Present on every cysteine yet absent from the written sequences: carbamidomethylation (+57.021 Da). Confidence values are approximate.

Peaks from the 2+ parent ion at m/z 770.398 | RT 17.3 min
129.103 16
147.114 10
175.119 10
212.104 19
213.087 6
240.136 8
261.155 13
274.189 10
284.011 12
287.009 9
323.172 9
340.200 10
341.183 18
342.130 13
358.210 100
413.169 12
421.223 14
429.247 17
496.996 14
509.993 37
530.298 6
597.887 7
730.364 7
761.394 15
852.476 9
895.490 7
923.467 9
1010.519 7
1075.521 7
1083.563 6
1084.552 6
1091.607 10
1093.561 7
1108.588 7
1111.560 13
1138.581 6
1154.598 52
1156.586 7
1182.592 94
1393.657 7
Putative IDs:
  YSR[Methyl]GAGLGFSTAPNK	0.85
Elemental formula: C68H106N20O21; Monoisotopic mass: 1538.7841 Da; Matched intensity: 66%; Bond coverage: 7 of 14; Protein: Lysine-rich nucleolar protein 1 (KNOP1, Q1ED39); Species: Homo sapiens; Order not shown by the fragments: Y1-R3, G4-F9
Peak labels:
mz,ion
129.103,y1-H2O
147.114,y1
212.104,int PN
261.155,y2
340.200,y3-H2O
341.183,y3-NH3
358.210,y3
421.223,b3
429.247,y4
530.298,y5
761.394,p-H2O^2
923.467,b9
1010.519,b10
1083.563,a11
1093.561,b11-H2O
1111.560,b11
1154.598,a12
1182.592,b12

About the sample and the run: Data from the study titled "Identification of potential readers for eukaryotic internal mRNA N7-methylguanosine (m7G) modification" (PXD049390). Biological source: Homo sapiens. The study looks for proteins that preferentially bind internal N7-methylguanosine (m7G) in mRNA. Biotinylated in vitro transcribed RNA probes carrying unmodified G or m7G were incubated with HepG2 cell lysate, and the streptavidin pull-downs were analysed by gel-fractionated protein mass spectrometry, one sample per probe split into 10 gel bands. The peptides result from digestion with trypsin. Instrument used: Orbitrap Fusion Lumos.